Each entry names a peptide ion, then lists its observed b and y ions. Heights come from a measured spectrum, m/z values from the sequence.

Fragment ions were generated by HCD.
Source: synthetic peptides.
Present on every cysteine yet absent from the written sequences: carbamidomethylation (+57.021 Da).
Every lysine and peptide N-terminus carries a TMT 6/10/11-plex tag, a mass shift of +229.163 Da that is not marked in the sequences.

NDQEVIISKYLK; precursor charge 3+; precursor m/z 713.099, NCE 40
344.213 : 280 [b1+] | 376.276 : 629 [y1+] | 459.240 : 999 [b2+] |
489.360 : 380 [y2+] | 505.344 : 70 [y4++] | 548.860 : 220 [y5++] |
587.299 : 300 [b3+] | 605.402 : 200 [y6++] | 652.423 : 460 [y3+] |
661.944 : 170 [y7++] | 711.478 : 120 [y8++] | 716.341 : 919 [b4+] |
743.438 : 170 [b9++] | 776.000 : 40 [y9++] | 815.410 : 819 [b5+] |
824.969 : 120 [b10++] | 840.029 : 150 [y10++] | 881.511 : 80 [b11++] |
897.542 : 70 [y11++] | 928.494 : 609 [b6+] | 1009.681 : 120 [y4+] |
1041.578 : 280 [b7+] | 1096.713 : 350 [y5+] | 1128.610 : 110 [b8+] |
1209.797 : 230 [y6+] | 1322.881 : 130 [y7+] | 1421.950 : 40 [y8+] |
1550.992 : 30 [y9+]

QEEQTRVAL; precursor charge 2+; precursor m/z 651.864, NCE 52
132.102 : 200 [y1+] | 203.139 : 130 [y2+] | 358.229 : 839 [b1+] |
458.309 : 100 [y4+] | 487.271 : 999 [b2+] | 501.264 : 50 [b6++] |
559.356 : 70 [y5+] | 616.314 : 859 [b3+] | 687.415 : 70 [y6+] |
744.373 : 350 [b4+] | 816.457 : 70 [y7+] | 845.420 : 120 [b5+] |
945.500 : 20 [y8+]

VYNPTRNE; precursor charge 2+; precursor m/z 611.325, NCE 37
148.060 : 30 [y1+] | 262.103 : 70 [y2+] | 308.656 : 20 [y5++] |
329.239 : 390 [b1+] | 418.204 : 50 [y3+] | 480.777 : 220 [b6++] |
492.302 : 310 [b2+] | 537.798 : 100 [b7++] | 606.345 : 999 [b3+] |
616.305 : 280 [y5+] | 703.398 : 40 [b4+] | 730.348 : 160 [y6+] |
804.445 : 180 [b5+] | 893.411 : 569 [y7+]